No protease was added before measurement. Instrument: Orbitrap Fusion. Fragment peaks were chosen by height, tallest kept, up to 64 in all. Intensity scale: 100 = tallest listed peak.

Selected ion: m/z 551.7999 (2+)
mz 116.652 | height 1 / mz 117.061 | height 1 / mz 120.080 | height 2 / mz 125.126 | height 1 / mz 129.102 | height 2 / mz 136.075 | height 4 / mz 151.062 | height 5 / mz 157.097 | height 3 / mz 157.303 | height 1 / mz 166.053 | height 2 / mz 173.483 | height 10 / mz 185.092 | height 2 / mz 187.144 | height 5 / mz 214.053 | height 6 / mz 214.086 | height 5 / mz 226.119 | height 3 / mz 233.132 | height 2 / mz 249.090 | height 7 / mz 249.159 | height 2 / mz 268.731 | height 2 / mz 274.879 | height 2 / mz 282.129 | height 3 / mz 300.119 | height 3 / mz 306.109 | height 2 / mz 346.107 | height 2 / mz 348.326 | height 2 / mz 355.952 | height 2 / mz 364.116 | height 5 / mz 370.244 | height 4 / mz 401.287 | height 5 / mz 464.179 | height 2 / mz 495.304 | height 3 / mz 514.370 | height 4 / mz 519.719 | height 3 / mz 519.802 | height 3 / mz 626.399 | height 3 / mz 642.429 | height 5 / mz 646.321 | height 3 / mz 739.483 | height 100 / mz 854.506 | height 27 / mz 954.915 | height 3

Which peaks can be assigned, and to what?
401.29,y3 +RLL
514.37,y4 +L
642.43,y5 +Q
739.48,y6 +P
370.24,y6^2+
854.51,y7 +D
249.09,b2 +TM[Oxidation]
364.12,b3 +D
185.09,b2-CH4SO
300.12,b3-CH4SO
346.11,b3-H2O
519.80,p-CH4SO^2+
226.12,internal-PQ
495.30,internal-PQLR

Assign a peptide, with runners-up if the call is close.
* TM[Oxidation]DPQLRLL: confident, 99%

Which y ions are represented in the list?
y3, y4, y5, y6 and y7.